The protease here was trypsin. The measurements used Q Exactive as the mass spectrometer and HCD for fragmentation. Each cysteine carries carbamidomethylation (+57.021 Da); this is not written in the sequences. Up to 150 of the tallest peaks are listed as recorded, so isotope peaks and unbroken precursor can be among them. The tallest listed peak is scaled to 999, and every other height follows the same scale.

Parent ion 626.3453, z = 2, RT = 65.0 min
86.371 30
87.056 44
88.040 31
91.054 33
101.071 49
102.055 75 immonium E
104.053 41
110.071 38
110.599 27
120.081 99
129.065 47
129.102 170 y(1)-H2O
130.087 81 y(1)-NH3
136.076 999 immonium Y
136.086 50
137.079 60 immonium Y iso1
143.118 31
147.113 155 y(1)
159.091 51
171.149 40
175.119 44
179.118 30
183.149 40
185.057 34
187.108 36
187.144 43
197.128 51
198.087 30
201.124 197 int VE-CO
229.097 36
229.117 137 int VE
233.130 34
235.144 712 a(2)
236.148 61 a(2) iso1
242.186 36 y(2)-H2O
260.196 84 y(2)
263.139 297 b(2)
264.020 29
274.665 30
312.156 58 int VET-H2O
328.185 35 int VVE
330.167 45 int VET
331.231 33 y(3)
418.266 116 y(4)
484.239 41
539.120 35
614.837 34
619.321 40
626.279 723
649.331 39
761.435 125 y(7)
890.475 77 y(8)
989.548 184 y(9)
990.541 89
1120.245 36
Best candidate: YVVETIESALK (99%)
Elemental formula: C57H94N12O19; Error: +0.2 ppm; Cleavages seen: 7 of 10; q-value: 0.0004